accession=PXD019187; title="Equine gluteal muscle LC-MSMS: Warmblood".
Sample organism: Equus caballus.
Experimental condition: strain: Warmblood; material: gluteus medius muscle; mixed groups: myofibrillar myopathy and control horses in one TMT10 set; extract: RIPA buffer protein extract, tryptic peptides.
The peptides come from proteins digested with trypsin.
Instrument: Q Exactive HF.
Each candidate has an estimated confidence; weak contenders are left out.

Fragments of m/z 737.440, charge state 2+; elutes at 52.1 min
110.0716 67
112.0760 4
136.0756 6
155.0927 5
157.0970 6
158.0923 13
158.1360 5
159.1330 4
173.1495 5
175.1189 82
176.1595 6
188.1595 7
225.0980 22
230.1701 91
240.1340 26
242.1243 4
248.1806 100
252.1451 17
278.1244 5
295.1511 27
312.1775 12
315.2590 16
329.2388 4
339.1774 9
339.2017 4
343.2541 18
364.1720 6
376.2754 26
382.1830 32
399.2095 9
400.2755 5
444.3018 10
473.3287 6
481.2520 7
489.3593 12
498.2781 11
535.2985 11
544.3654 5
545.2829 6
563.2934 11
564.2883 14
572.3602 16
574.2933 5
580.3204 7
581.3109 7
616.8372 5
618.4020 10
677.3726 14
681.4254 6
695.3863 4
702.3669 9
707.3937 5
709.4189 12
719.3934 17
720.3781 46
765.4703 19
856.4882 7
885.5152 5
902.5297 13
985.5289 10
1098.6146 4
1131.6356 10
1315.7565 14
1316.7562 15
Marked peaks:
| m/z | ion |
|---|---|
| 110.0716 | Imm-H |
| 230.1701 | cleaved tag |
| 315.2590 | a1 |
| 343.2541 | b1 |
| 376.2754 | y1 |
| 444.3018 | b2 |
| 489.3593 | y2 |
| 544.3654 | a3 |
| 572.3602 | b3 |
| 618.4020 | y3 |
| 681.4254 | a4 |
| 709.4189 | b4 |
| 765.4703 | y4 |
| 856.4882 | b5 |
| 902.5297 | y5 |
| 985.5289 | b6 |
| 1098.6146 | b7 |
| 1131.6356 | y7 |
Candidate sequences: {"[+229.1629]-ITQHFELK[+229.1629]": "99%"}
Modifications: a TMT 6/10/11-plex tag on the N-terminus and a TMT 6/10/11-plex tag on K8 | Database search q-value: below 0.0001 | Residues the ladder does not order: none